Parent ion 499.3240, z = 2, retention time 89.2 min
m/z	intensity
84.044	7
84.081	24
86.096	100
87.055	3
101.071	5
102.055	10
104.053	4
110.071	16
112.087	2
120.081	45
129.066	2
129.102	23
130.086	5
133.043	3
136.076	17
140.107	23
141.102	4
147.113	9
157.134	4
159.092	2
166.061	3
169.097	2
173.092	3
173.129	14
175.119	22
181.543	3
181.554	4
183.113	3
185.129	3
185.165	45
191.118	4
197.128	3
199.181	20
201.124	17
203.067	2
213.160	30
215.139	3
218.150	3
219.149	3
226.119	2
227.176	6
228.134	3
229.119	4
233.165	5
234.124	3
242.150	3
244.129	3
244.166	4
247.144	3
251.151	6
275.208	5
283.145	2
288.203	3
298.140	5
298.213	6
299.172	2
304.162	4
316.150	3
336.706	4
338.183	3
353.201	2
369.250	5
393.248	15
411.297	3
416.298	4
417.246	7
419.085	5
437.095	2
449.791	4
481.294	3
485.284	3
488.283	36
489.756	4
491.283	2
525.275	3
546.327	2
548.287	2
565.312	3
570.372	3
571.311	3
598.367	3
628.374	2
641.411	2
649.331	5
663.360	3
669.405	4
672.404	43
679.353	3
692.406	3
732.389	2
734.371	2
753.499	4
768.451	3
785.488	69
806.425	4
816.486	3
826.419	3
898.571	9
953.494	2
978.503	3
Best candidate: VLLK[Propionyl]ALER
Estimated probability: 0.90
Calculated mass: 996.6332 Da; Mass error: +0.3 ppm; Matched intensity: 53%; Bonds covered: 7 of 7; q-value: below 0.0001; Protein: Cytoplasmic dynein 1 heavy chain 1 (DYNC1H1, Q14204); Position in protein: 2236-2243; Residues whose order the peaks leave open: none
Explained peaks: 84.044 is imm(E-H2O); 86.096 is imm(L/I); 102.055 is imm(E); 112.087 is imm(R-NH3); 157.134 is internal AL-CO; 175.119 is y1; 185.129 is internal AL; 185.165 is a2; 199.181 is internal LL-CO; 213.160 is b2; 227.176 is internal LL; 298.213 is internal LK[Propionyl]; 304.162 is y2; 336.706 is y5^2+; 369.250 is internal LK[Propionyl]A; 393.248 is y6^2+; 411.297 is internal LLK[Propionyl]; 417.246 is y3; 449.791 is y7^2+; 488.283 is y4; 672.404 is y5; 785.488 is y6; 898.571 is y7

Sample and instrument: Species in the dataset: Escherichia coli and Homo sapiens. Conditions of this sample: strain: A549; material: cells; treatment: no fixation; dose: 1 mM labeling reagent; time: 30 min labeling; medium: Ham's F-12K with 10% FBS. Enzymatic digestion was performed using trypsin. MS2 spectra: HCD, acquired on Orbitrap Eclipse.